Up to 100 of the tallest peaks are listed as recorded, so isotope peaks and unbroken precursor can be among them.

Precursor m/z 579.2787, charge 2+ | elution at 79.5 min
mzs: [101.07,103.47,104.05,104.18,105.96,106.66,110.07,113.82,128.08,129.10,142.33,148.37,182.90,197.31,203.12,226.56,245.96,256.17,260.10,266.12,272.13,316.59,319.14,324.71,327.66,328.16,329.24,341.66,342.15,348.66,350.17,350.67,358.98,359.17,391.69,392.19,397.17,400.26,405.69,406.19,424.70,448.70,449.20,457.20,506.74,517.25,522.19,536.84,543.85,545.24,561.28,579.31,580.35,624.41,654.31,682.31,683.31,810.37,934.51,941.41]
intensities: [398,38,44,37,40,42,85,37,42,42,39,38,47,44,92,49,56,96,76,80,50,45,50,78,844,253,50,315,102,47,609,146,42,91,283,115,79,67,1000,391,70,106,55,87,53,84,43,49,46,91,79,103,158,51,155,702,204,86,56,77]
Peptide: DRSWHQMVV, probability 98%
Modifications: none
Formula: C50H76N16O14S
Calculated monoisotopic mass: 1156.5448 Da
Share of listed intensity explained: 52%
Neutral mass: 1156.543 Da
Residues whose order the peaks leave open: D1-R2
Assigned peaks: b2 = 272.13, b3 = 359.17, b4 = 545.24, b5 = 682.31, b5++ = 341.66, b6 = 810.37, b6++ = 405.69, b7 = 941.41, y6-NH3++ = 391.69, b6-NH3++ = 397.17, a4 = 517.25, a5 = 654.31, int. QM = 260.10, immonium Q = 101.07, immonium M = 104.05, immonium H = 110.07, b5++ isotope = 342.15, y6-NH3++ isotope = 392.19, b6++ isotope = 406.19, b5 isotope = 683.31

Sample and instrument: The sample originates from Homo sapiens. The sample: material: peripheral blood mononuclear cells; clinical group: acute myeloid leukemia; extract: HLA-bound peptides (immunoprecipitation). The samples were not digested with a protease. Fragmented by HCD.